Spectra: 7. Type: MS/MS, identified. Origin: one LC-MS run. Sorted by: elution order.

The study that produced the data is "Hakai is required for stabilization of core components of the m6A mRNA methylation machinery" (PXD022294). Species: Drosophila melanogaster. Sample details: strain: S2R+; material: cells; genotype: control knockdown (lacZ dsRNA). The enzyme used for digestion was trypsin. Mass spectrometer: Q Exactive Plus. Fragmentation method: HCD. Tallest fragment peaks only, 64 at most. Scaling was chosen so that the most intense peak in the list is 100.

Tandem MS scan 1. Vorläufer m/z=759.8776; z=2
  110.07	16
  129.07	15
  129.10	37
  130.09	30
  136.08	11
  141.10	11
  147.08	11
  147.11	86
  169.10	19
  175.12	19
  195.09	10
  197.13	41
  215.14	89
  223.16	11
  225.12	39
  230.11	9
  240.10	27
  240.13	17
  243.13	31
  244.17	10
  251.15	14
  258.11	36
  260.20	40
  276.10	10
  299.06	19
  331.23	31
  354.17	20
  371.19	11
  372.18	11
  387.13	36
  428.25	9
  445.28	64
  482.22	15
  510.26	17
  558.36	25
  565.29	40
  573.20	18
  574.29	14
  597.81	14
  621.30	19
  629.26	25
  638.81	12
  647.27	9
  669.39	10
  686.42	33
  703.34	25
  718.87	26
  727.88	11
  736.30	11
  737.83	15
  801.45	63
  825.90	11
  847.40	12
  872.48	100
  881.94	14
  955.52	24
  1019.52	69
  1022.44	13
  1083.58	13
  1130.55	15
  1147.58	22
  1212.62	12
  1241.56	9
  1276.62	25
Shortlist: {"EIEQM(ox)ADQINAIK": "99%"}
Annotation:
  110.07	16 <?>
  129.07	15 <?>
  129.10	37 <y1-H2O>
  130.09	30 <y1-NH3>
  136.08	11 <?>
  141.10	11 <?>
  147.08	11 <?>
  147.11	86 <y1>
  169.10	19 <?>
  175.12	19 <?>
  195.09	10 <?>
  197.13	41 <?>
  215.14	89 <a2>
  223.16	11 <?>
  225.12	39 <b2-H2O>
  230.11	9 <int. EQ-CO>
  240.10	27 <int. EQ-H2O>
  240.13	17 <?>
  243.13	31 <b2>
  244.17	10 <?>
  251.15	14 <?>
  258.11	36 <int. EQ>
  260.20	40 <y2>
  276.10	10 <int. QM(ox)>
  299.06	19 <?>
  331.23	31 <y3>
  354.17	20 <b3-H2O>
  371.19	11 <int. IEQ>
  372.18	11 <b3>
  387.13	36 <?>
  428.25	9 <y4-NH3>
  445.28	64 <y4>
  482.22	15 <b4-H2O>
  510.26	17 <y9^2>
  558.36	25 <y5>
  565.29	40 <y10-H2O^2>
  573.20	18 <?>
  574.29	14 <y10^2>
  597.81	14 <?>
  621.30	19 <?>
  629.26	25 <b5-H2O>
  638.81	12 <y11^2>
  647.27	9 <b5>
  669.39	10 <y6-NH3>
  686.42	33 <y6>
  703.34	25 <?>
  718.87	26 <?>
  727.88	11 <precursor-CH4SO^2>
  736.30	11 <?>
  737.83	15 <?>
  801.45	63 <y7>
  825.90	11 <?>
  847.40	12 <?>
  872.48	100 <y8>
  881.94	14 <?>
  955.52	24 <y9-CH4SO>
  1019.52	69 <y9>
  1022.44	13 <?>
  1083.58	13 <y10-CH4SO>
  1130.55	15 <y10-NH3>
  1147.58	22 <y10>
  1212.62	12 <y11-CH4SO>
  1241.56	9 <b11-H2O>
  1276.62	25 <y11>

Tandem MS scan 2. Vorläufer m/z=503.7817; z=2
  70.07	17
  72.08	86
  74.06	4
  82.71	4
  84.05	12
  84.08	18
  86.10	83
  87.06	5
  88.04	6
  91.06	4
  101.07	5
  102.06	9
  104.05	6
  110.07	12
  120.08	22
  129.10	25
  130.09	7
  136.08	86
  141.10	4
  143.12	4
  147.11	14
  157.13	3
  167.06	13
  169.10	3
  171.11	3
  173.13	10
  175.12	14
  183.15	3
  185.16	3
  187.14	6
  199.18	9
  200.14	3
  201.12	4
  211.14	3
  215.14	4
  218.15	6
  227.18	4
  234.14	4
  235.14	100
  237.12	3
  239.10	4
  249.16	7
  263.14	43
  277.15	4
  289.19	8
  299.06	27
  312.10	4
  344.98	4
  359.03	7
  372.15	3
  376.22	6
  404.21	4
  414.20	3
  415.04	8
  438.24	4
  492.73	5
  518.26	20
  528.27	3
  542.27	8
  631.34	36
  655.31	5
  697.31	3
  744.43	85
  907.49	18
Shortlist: {"VYLLNDAAK": "99%"}
Annotation:
  70.07	17 <?>
  72.08	86 <V immonium>
  74.06	4 <?>
  82.71	4 <?>
  84.05	12 <?>
  84.08	18 <K-NH3 immonium>
  86.10	83 <L/I immonium>
  87.06	5 <N immonium>
  88.04	6 <D immonium>
  91.06	4 <?>
  101.07	5 <?>
  102.06	9 <?>
  104.05	6 <?>
  110.07	12 <?>
  120.08	22 <?>
  129.10	25 <y1-H2O>
  130.09	7 <y1-NH3>
  136.08	86 <Y immonium>
  141.10	4 <?>
  143.12	4 <?>
  147.11	14 <y1>
  157.13	3 <?>
  167.06	13 <?>
  169.10	3 <?>
  171.11	3 <?>
  173.13	10 <?>
  175.12	14 <?>
  183.15	3 <?>
  185.16	3 <?>
  187.14	6 <?>
  199.18	9 <int. LL-CO>
  200.14	3 <y2-H2O>
  201.12	4 <y2-NH3>
  211.14	3 <?>
  215.14	4 <?>
  218.15	6 <y2>
  227.18	4 <int. LL>
  234.14	4 <?>
  235.14	100 <a2>
  237.12	3 <?>
  239.10	4 <?>
  249.16	7 <int. YL-CO>
  263.14	43 <b2>
  277.15	4 <int. YL>
  289.19	8 <y3>
  299.06	27 <?>
  312.10	4 <?>
  344.98	4 <?>
  359.03	7 <?>
  372.15	3 <int. NDAA>
  376.22	6 <b3>
  404.21	4 <y4>
  414.20	3 <int. LNDA>
  415.04	8 <?>
  438.24	4 <?>
  492.73	5 <?>
  518.26	20 <y5>
  528.27	3 <?>
  542.27	8 <?>
  631.34	36 <y6>
  655.31	5 <?>
  697.31	3 <?>
  744.43	85 <y7>
  907.49	18 <y8>

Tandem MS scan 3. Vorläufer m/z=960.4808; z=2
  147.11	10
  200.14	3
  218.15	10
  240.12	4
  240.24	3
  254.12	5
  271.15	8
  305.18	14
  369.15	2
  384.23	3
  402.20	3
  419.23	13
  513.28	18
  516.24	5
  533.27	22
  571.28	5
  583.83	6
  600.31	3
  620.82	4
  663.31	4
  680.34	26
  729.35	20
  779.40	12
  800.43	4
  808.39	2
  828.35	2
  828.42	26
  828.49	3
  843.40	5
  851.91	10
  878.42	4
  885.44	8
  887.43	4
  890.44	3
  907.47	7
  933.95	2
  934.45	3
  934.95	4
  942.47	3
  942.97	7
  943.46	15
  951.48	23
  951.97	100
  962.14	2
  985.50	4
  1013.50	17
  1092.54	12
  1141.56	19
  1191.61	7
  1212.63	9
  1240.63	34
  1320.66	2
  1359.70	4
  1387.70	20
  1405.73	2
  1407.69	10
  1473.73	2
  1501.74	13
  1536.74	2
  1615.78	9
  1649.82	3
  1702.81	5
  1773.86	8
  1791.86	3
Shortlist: {"NRIESEVGQQVFNNSAK": "99%"}
Annotation:
  147.11	10 <y1>
  200.14	3 <y2-H2O>
  218.15	10 <y2>
  240.12	4 <?>
  240.24	3 <?>
  254.12	5 <b2-NH3>
  271.15	8 <b2>
  305.18	14 <y3>
  369.15	2 <?>
  384.23	3 <b3>
  402.20	3 <y4-NH3>
  419.23	13 <y4>
  513.28	18 <b4>
  516.24	5 <y5-NH3>
  533.27	22 <y5>
  571.28	5 <b10^2>
  583.83	6 <?>
  600.31	3 <b5>
  620.82	4 <b11^2>
  663.31	4 <y6-NH3>
  680.34	26 <y6>
  729.35	20 <b6>
  779.40	12 <y7>
  800.43	4 <a7>
  808.39	2 <b14^2>
  828.35	2 <?>
  828.42	26 <b7>
  828.49	3 <?>
  843.40	5 <b15-NH3^2>
  851.91	10 <b15^2>
  878.42	4 <b16-H2O^2>
  885.44	8 <b8>
  887.43	4 <b16^2>
  890.44	3 <y8-NH3>
  907.47	7 <y8>
  933.95	2 <?>
  934.45	3 <?>
  934.95	4 <?>
  942.47	3 <?>
  942.97	7 <?>
  943.46	15 <?>
  951.48	23 <precursor-H2O^2>
  951.97	100 <precursor-NH3^2>
  962.14	2 <?>
  985.50	4 <a9>
  1013.50	17 <b9>
  1092.54	12 <y10>
  1141.56	19 <b10>
  1191.61	7 <y11>
  1212.63	9 <a11>
  1240.63	34 <b11>
  1320.66	2 <y12>
  1359.70	4 <a12>
  1387.70	20 <b12>
  1405.73	2 <?>
  1407.69	10 <y13>
  1473.73	2 <?>
  1501.74	13 <b13>
  1536.74	2 <y14>
  1615.78	9 <b14>
  1649.82	3 <y15>
  1702.81	5 <b15>
  1773.86	8 <b16>
  1791.86	3 <?>

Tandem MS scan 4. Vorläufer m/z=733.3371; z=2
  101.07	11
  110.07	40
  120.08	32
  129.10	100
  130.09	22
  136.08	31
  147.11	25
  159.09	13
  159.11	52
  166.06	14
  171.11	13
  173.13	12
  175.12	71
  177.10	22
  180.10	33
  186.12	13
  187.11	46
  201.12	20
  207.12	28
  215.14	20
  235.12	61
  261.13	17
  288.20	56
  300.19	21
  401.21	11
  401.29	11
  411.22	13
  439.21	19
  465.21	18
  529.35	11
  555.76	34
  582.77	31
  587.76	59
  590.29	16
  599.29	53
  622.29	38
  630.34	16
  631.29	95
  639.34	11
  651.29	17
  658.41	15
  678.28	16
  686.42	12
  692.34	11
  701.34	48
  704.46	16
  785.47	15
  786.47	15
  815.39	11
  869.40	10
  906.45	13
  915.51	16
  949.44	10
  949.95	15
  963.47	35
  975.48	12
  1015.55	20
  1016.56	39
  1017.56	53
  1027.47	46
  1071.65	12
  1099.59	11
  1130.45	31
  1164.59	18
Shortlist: {"GFPHGTFAWGNM(ox)K": "99%"}
Annotation:
  101.07	11 <?>
  110.07	40 <H immonium>
  120.08	32 <F immonium>
  129.10	100 <y1-H2O>
  130.09	22 <y1-NH3>
  136.08	31 <?>
  147.11	25 <y1>
  159.09	13 <W immonium>
  159.11	52 <?>
  166.06	14 <?>
  171.11	13 <?>
  173.13	12 <?>
  175.12	71 <?>
  177.10	22 <a2>
  180.10	33 <?>
  186.12	13 <?>
  187.11	46 <?>
  201.12	20 <?>
  207.12	28 <?>
  215.14	20 <?>
  235.12	61 <?>
  261.13	17 <?>
  288.20	56 <?>
  300.19	21 <?>
  401.21	11 <y4-CH4SO>
  401.29	11 <?>
  411.22	13 <a4>
  439.21	19 <b4>
  465.21	18 <y4>
  529.35	11 <?>
  555.76	34 <?>
  582.77	31 <y10^2>
  587.76	59 <?>
  590.29	16 <?>
  599.29	53 <y11-CH4SO^2>
  622.29	38 <y11-H2O^2>
  630.34	16 <?>
  631.29	95 <y11^2>
  639.34	11 <?>
  651.29	17 <y5>
  658.41	15 <?>
  678.28	16 <?>
  686.42	12 <?>
  692.34	11 <?>
  701.34	48 <precursor-CH4SO^2>
  704.46	16 <?>
  785.47	15 <?>
  786.47	15 <?>
  815.39	11 <b8>
  869.40	10 <y7>
  906.45	13 <y8-CH4SO>
  915.51	16 <?>
  949.44	10 <?>
  949.95	15 <?>
  963.47	35 <y9-CH4SO>
  975.48	12 <?>
  1015.55	20 <?>
  1016.56	39 <?>
  1017.56	53 <?>
  1027.47	46 <y9>
  1071.65	12 <?>
  1099.59	11 <?>
  1130.45	31 <?>
  1164.59	18 <?>

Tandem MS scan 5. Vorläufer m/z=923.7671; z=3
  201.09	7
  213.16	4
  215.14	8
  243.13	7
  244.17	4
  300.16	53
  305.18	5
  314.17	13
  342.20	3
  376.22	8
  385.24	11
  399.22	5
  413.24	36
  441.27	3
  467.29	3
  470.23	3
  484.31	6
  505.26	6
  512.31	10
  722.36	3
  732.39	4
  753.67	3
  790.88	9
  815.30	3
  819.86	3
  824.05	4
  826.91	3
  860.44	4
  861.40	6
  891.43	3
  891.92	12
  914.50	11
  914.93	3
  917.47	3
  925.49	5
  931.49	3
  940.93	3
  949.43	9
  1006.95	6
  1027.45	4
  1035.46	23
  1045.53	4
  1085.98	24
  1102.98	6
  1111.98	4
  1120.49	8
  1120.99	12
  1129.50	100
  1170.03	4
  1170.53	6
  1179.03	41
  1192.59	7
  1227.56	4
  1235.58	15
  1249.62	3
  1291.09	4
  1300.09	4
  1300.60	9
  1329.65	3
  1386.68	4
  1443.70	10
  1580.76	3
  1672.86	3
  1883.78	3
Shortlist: {"VAELVSTGDDMAHGGHFNAQNIEAGTK": "99%"}
Annotation:
  201.09	7 <int. AE>
  213.16	4 <int. LV>
  215.14	8 <int. EL-CO>
  243.13	7 <int. EL>
  244.17	4 <?>
  300.16	53 <b3>
  305.18	5 <y3>
  314.17	13 <int. AEL>
  342.20	3 <int. ELV>
  376.22	8 <y4>
  385.24	11 <a4>
  399.22	5 <?>
  413.24	36 <b4>
  441.27	3 <?>
  467.29	3 <?>
  470.23	3 <?>
  484.31	6 <a5>
  505.26	6 <y5>
  512.31	10 <b5>
  722.36	3 <y14^2>
  732.39	4 <y7>
  753.67	3 <?>
  790.88	9 <y15^2>
  815.30	3 <?>
  819.86	3 <?>
  824.05	4 <y24^3>
  826.91	3 <?>
  860.44	4 <y8>
  861.40	6 <?>
  891.43	3 <?>
  891.92	12 <y17^2>
  914.50	11 <?>
  914.93	3 <?>
  917.47	3 <?>
  925.49	5 <?>
  931.49	3 <y9>
  940.93	3 <y18-NH3^2>
  949.43	9 <y18^2>
  1006.95	6 <y19^2>
  1027.45	4 <?>
  1035.46	23 <y20^2>
  1045.53	4 <y10>
  1085.98	24 <y21^2>
  1102.98	6 <?>
  1111.98	4 <?>
  1120.49	8 <y22-H2O^2>
  1120.99	12 <y22-NH3^2>
  1129.50	100 <y22^2>
  1170.03	4 <y23-H2O^2>
  1170.53	6 <y23-NH3^2>
  1179.03	41 <y23^2>
  1192.59	7 <y11>
  1227.56	4 <?>
  1235.58	15 <y24^2>
  1249.62	3 <?>
  1291.09	4 <y25-H2O^2>
  1300.09	4 <y25^2>
  1300.60	9 <y25^2 isotope>
  1329.65	3 <y12>
  1386.68	4 <y13>
  1443.70	10 <y14>
  1580.76	3 <y15>
  1672.86	3 <?>
  1883.78	3 <?>

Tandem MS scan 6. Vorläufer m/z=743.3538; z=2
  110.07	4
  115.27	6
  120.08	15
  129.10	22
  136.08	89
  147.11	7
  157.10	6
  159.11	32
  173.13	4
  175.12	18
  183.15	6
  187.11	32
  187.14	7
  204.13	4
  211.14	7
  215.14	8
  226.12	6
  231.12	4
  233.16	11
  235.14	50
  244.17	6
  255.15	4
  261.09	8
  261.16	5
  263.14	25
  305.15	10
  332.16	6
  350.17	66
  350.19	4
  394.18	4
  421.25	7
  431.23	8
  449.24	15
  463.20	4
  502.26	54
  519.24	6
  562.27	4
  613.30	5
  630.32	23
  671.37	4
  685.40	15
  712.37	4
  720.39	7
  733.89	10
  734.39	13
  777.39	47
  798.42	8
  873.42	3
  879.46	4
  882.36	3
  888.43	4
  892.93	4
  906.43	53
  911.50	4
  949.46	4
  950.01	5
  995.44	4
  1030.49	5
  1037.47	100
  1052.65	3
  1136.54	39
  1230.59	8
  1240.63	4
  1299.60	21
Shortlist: {"SVYVMEFQPTER": "99%"}
Annotation:
  110.07	4 <?>
  115.27	6 <?>
  120.08	15 <F immonium>
  129.10	22 <?>
  136.08	89 <Y immonium>
  147.11	7 <?>
  157.10	6 <?>
  159.11	32 <a2>
  173.13	4 <?>
  175.12	18 <y1>
  183.15	6 <?>
  187.11	32 <b2>
  187.14	7 <?>
  204.13	4 <?>
  211.14	7 <?>
  215.14	8 <?>
  226.12	6 <int. QP>
  231.12	4 <int. VM>
  233.16	11 <?>
  235.14	50 <int. VY-CO>
  244.17	6 <?>
  255.15	4 <?>
  261.09	8 <int. ME>
  261.16	5 <?>
  263.14	25 <int. VY>
  305.15	10 <?>
  332.16	6 <b3-H2O>
  350.17	66 <b3>
  350.19	4 <?>
  394.18	4 <int. YVM>
  421.25	7 <a4>
  431.23	8 <b4-H2O>
  449.24	15 <b4>
  463.20	4 <?>
  502.26	54 <y4>
  519.24	6 <y8^2>
  562.27	4 <b5-H2O>
  613.30	5 <y5-NH3>
  630.32	23 <y5>
  671.37	4 <?>
  685.40	15 <?>
  712.37	4 <?>
  720.39	7 <?>
  733.89	10 <?>
  734.39	13 <?>
  777.39	47 <y6>
  798.42	8 <?>
  873.42	3 <?>
  879.46	4 <?>
  882.36	3 <?>
  888.43	4 <y7-H2O>
  892.93	4 <?>
  906.43	53 <y7>
  911.50	4 <?>
  949.46	4 <?>
  950.01	5 <?>
  995.44	4 <?>
  1030.49	5 <?>
  1037.47	100 <y8>
  1052.65	3 <?>
  1136.54	39 <y9>
  1230.59	8 <?>
  1240.63	4 <?>
  1299.60	21 <y10>

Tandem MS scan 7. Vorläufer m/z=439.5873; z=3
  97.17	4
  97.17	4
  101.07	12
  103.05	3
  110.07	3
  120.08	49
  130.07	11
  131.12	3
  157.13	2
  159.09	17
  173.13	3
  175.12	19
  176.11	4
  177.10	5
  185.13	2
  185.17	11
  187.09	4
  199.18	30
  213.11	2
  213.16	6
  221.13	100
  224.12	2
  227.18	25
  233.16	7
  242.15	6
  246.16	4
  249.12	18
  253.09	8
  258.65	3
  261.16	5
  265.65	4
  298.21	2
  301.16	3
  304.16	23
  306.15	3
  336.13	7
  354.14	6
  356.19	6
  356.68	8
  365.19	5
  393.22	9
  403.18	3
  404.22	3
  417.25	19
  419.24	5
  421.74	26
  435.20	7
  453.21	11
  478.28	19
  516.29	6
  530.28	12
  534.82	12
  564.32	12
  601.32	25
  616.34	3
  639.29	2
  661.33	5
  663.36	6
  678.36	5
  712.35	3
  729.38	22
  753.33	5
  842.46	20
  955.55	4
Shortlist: {"TFLLLQAHFAR": "99%"}
Annotation:
  97.17	4 <?>
  97.17	4 <?>
  101.07	12 <Q immonium>
  103.05	3 <?>
  110.07	3 <H immonium>
  120.08	49 <F immonium>
  130.07	11 <?>
  131.12	3 <?>
  157.13	2 <?>
  159.09	17 <?>
  173.13	3 <?>
  175.12	19 <y1>
  176.11	4 <?>
  177.10	5 <?>
  185.13	2 <?>
  185.17	11 <?>
  187.09	4 <?>
  199.18	30 <int. LL-CO>
  213.11	2 <?>
  213.16	6 <?>
  221.13	100 <a2>
  224.12	2 <?>
  227.18	25 <int. LL>
  233.16	7 <int. FL-CO>
  242.15	6 <int. LQ>
  246.16	4 <y2>
  249.12	18 <b2>
  253.09	8 <?>
  258.65	3 <?>
  261.16	5 <int. FL>
  265.65	4 <y4^2>
  298.21	2 <?>
  301.16	3 <y5^2>
  304.16	23 <?>
  306.15	3 <?>
  336.13	7 <?>
  354.14	6 <?>
  356.19	6 <?>
  356.68	8 <y6-NH3^2>
  365.19	5 <y6^2>
  393.22	9 <y3>
  403.18	3 <?>
  404.22	3 <?>
  417.25	19 <?>
  419.24	5 <?>
  421.74	26 <y7^2>
  435.20	7 <?>
  453.21	11 <?>
  478.28	19 <y8^2>
  516.29	6 <?>
  530.28	12 <y4>
  534.82	12 <y9^2>
  564.32	12 <?>
  601.32	25 <y5>
  616.34	3 <?>
  639.29	2 <?>
  661.33	5 <?>
  663.36	6 <?>
  678.36	5 <?>
  712.35	3 <y6-NH3>
  729.38	22 <y6>
  753.33	5 <?>
  842.46	20 <y7>
  955.55	4 <y8>
Probable co-eluting peptide: DHTVWNFLER, charge 3, m/z 439.55; its peaks: b2 at 253.09 | y2 at 304.16 | b3 at 354.14 | y3 at 417.25 | b4 at 453.21 | y4 at 564.32 | b5 at 639.29 | y5 at 678.36 | b6 at 753.33